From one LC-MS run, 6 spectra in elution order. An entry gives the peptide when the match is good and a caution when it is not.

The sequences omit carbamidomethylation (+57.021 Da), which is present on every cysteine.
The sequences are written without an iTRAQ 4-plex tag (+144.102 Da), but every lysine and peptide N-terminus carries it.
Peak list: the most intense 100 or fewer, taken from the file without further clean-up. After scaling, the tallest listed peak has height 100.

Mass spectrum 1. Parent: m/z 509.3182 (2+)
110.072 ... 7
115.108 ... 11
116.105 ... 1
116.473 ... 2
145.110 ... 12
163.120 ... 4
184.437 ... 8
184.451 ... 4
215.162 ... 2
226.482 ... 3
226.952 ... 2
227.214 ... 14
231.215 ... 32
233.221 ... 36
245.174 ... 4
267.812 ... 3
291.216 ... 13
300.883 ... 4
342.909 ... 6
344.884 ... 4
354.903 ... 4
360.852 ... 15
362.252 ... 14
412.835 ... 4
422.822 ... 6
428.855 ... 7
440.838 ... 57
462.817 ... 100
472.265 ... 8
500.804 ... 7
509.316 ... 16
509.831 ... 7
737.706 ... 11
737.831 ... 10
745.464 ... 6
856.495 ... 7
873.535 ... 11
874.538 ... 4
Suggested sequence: QAQLAAK
Est. probability: 0.60
Observed mass: 1016.622 Da
Identified fragments: 291.216 [y1], 362.252 [y2], 745.464 [y6], 472.265 [b3], 245.174 [a1], 500.804 [p-17(2+)], 509.316 [p(2+)], 145.110 [whole tag], 115.108 [tag reporter], 116.105 [tag reporter]

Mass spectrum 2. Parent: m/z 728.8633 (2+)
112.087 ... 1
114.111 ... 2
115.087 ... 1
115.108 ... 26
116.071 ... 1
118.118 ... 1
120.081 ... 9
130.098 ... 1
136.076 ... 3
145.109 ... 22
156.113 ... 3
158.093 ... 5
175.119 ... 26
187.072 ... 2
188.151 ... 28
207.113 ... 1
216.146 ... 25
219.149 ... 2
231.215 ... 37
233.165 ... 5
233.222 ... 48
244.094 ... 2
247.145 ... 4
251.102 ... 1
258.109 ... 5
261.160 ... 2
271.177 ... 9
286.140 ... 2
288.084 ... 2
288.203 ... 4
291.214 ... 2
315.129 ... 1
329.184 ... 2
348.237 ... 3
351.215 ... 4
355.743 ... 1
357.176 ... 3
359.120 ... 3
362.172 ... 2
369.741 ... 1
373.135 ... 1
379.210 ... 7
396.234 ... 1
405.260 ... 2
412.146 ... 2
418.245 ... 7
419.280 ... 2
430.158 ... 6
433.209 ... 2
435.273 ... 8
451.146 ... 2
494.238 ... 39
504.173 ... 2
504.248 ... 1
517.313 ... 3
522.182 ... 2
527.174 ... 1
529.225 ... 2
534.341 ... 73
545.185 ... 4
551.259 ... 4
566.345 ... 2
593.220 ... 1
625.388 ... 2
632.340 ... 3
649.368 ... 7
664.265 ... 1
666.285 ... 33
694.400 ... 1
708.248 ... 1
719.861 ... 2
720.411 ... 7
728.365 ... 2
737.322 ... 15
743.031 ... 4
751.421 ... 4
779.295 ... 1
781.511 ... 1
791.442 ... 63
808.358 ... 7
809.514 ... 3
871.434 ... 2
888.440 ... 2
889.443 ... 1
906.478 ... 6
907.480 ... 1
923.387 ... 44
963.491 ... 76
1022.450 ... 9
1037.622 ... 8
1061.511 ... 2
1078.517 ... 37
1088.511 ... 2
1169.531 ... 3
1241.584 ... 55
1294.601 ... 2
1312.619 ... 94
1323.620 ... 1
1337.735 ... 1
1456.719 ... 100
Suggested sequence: no reliable match
Observed mass: 1455.712 Da
Some peaks fit a peptide that may have been co-isolated: RPINIAIDAGNGVGGAFAGK, charge 3, m/z 729.41; its peaks: 291.214 [y1], 348.237 [y2], 566.345 [y4], 625.388 [b4], 694.400 [y6], 751.421 [y7], 809.514 [b6], 1037.622 [b8]

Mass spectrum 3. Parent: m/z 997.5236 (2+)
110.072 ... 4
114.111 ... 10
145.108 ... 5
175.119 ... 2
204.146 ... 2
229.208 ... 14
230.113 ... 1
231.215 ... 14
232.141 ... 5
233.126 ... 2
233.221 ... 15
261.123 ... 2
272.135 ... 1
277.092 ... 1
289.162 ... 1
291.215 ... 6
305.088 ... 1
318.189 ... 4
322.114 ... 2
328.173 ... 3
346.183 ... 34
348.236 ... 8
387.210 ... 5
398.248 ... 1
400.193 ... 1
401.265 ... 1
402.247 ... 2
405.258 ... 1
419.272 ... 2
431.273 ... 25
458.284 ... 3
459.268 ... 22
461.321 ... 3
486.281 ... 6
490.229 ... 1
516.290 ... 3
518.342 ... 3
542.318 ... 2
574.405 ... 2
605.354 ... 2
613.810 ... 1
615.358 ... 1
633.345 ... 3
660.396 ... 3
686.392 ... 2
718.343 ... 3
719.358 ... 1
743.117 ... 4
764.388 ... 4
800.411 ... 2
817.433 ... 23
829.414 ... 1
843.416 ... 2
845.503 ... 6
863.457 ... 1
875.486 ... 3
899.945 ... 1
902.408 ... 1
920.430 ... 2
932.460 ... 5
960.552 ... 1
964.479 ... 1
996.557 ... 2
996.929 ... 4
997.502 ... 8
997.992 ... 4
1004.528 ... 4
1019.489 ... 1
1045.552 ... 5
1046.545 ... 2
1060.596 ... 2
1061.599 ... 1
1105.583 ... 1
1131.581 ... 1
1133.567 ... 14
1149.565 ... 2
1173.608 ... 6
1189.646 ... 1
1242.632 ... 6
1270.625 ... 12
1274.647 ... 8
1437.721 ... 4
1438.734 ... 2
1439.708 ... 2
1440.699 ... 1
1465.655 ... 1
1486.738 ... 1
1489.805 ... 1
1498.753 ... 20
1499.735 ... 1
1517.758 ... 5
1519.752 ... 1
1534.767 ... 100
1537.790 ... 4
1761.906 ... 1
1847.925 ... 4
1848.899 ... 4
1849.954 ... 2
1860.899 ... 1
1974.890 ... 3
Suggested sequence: AGNVFMVGNDPMVVQK
Est. probability: 0.90
Error: -2.1 ppm | Matched intensity: 11% | Bond coverage: 9 of 15 | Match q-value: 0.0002 | Observed mass: 1993.033 Da | Residues the ladder does not order: A1-N3, G8-D10, P11-V13
Identified fragments: 291.215 [y1], 419.272 [y2], 518.342 [y3], 845.503 [y6], 387.210 [b3], 486.281 [b4], 633.345 [b5], 764.388 [b6], 863.457 [b7], 401.265 [y2-18], 402.247 [y2-17], 458.284 [a4], 605.354 [a5], 145.108 [whole tag], 114.111 [tag reporter]
Looks chimeric with: SNIPYTQLDMAVVQNR, charge 2, m/z 997.02; its peaks: 175.119 [y1], 289.162 [y2], 346.183 [b2], 459.268 [b3], 516.290 [y4], 615.358 [y5], 686.392 [y6], 817.433 [y7], 932.460 [y8], 1045.552 [y9], 1173.608 [y10], 1274.647 [y11], 1437.721 [y12], 1534.767 [y13]

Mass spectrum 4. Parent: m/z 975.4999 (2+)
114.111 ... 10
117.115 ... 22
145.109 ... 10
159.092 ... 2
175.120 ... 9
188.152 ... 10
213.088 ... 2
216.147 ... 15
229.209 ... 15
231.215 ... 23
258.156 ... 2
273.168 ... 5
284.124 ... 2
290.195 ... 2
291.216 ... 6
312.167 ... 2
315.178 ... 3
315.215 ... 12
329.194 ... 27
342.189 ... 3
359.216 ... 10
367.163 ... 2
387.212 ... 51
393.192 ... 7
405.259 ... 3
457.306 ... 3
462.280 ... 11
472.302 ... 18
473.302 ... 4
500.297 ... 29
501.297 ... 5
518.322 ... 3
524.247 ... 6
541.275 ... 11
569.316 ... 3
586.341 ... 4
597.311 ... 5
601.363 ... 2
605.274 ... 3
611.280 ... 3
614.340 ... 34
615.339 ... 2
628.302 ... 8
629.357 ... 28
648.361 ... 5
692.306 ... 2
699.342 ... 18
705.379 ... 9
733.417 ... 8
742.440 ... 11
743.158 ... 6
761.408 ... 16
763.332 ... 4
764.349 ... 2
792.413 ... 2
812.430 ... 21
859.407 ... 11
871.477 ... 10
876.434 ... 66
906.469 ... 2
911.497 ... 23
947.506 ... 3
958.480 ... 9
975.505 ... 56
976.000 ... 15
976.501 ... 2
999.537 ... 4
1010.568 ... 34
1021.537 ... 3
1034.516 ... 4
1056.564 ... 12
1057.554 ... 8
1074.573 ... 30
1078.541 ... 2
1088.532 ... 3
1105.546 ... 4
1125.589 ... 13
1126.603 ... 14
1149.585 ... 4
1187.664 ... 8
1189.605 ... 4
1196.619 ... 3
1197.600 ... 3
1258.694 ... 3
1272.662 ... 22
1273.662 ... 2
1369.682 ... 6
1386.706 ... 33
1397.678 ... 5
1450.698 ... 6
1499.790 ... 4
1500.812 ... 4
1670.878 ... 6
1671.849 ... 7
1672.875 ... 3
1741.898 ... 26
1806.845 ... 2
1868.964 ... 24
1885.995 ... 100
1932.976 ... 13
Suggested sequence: AGNLNFDVVIASPDAM[+15.9949]R
Est. probability: 0.99
Error: +2.8 ppm | Matched intensity: 62% | Bond coverage: 13 of 16 | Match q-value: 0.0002 | Observed mass: 1948.985 Da | Residues the ladder does not order: P13-D14, A15-M16
Identified fragments: 175.120 [y1], 393.192 [y3], 605.274 [y5], 692.306 [y6], 1450.698 [y13], 216.147 [b1], 273.168 [b2], 387.212 [b3], 500.297 [b4], 614.340 [b5], 761.408 [b6], 876.434 [b7], 1074.573 [b9], 1187.664 [b10], 1258.694 [b11], 258.156 [y2-64], 329.194 [y3-64], 541.275 [y5-64], 628.302 [y6-64], 699.342 [y7-64], 812.430 [y8-64], 911.497 [y9-64], 1010.568 [y10-64], 1125.589 [y11-64], 1272.662 [y12-64], 1386.706 [y13-64], 1499.790 [y14-64], 597.311 [b5-17], 859.407 [b7-17], 958.480 [b8-17], 1056.564 [b9-18], 188.152 [a1], 359.216 [a3], 472.302 [a4], 586.341 [a5], 733.417 [a6], 975.505 [p(2+)], 284.124 [internal-PDA], 145.109 [whole tag], 114.111 [tag reporter], 117.115 [tag reporter], 473.302 [a4+i], 501.297 [b4+i], 615.339 [b5+i], 976.000 [p(2+)+i], 976.501 [p(2+)+2i], 1273.662 [y12-64+i]

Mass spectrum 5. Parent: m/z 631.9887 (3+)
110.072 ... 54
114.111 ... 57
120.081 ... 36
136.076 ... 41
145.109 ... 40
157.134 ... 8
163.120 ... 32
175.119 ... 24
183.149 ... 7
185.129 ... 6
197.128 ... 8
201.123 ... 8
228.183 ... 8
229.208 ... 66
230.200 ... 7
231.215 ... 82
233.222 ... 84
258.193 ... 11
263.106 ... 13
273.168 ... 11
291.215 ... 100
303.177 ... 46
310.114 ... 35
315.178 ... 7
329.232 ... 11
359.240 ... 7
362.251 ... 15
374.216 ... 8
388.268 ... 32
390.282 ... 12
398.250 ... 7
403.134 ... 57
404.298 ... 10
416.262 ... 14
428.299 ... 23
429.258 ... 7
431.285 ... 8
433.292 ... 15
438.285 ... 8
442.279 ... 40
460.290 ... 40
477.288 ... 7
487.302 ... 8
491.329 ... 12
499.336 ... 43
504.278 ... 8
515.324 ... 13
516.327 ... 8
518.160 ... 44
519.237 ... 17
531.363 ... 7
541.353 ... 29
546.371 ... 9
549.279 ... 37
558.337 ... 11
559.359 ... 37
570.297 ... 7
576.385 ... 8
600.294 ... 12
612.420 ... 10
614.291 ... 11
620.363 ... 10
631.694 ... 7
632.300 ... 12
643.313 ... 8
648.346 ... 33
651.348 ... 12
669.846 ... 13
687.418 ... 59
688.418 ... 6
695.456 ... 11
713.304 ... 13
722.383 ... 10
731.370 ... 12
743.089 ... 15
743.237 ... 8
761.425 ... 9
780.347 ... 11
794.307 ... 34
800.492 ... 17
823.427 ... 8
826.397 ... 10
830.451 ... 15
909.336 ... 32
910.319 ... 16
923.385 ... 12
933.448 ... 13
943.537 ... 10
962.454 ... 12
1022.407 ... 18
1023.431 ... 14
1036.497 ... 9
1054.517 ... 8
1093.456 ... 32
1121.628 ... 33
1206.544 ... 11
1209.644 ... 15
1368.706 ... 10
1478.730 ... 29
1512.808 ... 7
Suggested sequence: no reliable match
Observed mass: 1892.944 Da

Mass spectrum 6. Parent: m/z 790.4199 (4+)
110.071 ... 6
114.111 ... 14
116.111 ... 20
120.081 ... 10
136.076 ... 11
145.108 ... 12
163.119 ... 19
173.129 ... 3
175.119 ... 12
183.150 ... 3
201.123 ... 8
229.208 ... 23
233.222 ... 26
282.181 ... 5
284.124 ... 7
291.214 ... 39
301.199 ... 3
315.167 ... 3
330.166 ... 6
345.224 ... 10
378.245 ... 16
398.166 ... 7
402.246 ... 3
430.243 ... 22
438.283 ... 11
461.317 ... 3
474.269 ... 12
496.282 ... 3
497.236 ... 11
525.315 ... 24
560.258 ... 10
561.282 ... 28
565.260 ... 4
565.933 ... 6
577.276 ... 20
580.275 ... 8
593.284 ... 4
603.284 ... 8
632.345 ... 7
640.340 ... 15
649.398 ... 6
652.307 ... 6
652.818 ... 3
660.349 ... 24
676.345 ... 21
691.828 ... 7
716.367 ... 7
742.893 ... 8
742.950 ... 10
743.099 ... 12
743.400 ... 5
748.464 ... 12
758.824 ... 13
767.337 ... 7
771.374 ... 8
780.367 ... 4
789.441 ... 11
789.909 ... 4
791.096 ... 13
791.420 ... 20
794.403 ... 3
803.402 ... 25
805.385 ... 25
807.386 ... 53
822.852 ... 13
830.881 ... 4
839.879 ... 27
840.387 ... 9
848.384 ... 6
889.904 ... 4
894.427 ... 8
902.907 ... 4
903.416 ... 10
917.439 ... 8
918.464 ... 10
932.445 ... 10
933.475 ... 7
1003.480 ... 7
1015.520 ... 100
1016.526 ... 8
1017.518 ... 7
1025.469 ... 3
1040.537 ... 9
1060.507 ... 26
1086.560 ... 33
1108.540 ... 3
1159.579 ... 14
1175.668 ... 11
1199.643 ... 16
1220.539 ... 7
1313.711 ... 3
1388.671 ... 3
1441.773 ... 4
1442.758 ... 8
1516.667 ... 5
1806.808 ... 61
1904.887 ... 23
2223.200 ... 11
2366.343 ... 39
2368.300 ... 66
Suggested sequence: GVEM[+15.9949]VMPGENVTITVELIAPIAMEEGLR
Est. probability: 0.55
Runners-up: GVEMVM[+15.9949]PGENVTITVELIAPIAMEEGLR - 0.35
These differ only in where the modification sits.
Observed mass: 3157.650 Da
Identified fragments (top candidate): 175.119 [y1], 345.224 [y3], 474.269 [y4], 805.385 [y7], 918.464 [y8], 1015.520 [y9], 1086.560 [y10], 1199.643 [y11], 1441.773 [y13], 301.199 [b2], 430.243 [b3], 577.276 [b4], 676.345 [b5], 807.386 [b6], 402.246 [a3], 282.181 [internal-IAP], 284.124 [internal-PGE], 315.167 [internal-NVT], 330.166 [internal-TVE], 398.166 [internal-PGEN], 497.236 [internal-PGENV], 145.108 [whole tag], 114.111 [tag reporter], 116.111 [tag reporter], 1016.526 [y9+i]

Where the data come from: This one is from Neisseria gonorrhoeae. Sample conditions: material: cells; medium: GC agar; time: 20 h growth; extract: whole-cell lysate, tryptic peptides; itraq channels: reference strain ATCC 49226 (114) and three cephalosporin-resistant clinical isolates (115, 116, 117). Digest: trypsin. The instrument used was Q Exactive.